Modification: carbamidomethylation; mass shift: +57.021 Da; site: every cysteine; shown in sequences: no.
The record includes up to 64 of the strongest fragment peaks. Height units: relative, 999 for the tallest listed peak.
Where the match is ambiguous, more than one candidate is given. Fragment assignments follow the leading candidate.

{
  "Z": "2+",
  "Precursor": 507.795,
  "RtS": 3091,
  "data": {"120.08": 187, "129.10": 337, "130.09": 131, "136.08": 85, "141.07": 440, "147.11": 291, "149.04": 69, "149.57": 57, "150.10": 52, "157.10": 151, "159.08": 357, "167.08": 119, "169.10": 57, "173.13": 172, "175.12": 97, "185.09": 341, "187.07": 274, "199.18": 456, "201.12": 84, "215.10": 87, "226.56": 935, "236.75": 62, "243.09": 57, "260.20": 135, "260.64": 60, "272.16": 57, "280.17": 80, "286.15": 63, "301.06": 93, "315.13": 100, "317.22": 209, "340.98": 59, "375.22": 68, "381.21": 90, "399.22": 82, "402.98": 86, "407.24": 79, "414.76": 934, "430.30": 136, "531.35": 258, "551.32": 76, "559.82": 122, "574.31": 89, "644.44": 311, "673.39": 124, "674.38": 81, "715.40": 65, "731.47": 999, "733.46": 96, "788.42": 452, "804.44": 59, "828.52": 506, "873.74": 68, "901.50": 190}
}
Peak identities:
147.11 y1 +K
260.20 y2 +L
317.22 y3 +G
430.30 y4 +I
531.35 y5 +T
644.44 y6 +L
731.47 y7 +S
828.52 y8 +P
414.76 y8^2
187.07 b2 +AD
129.10 y1-H2O
130.09 y1-NH3
159.08 a2
157.10 int. PS-CO
167.08 int. PS-H2O
173.13 int. SL-CO
185.09 int. PS
201.12 int. SL
272.16 int. TIG
399.22 int. PSLT
Assignment: ADPSLTIGLK
Posterior probability: 0.99
Theoretical neutral mass: 1013.5757 Da; Bond coverage: 8 of 9; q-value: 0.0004; Precursor neutral mass: 1013.575 Da

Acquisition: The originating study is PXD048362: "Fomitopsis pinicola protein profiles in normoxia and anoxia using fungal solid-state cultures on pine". Source organism: Fomitopsis pinicola. The peptides come from proteins digested with trypsin. Acquisition was done on Orbitrap Exploris 480.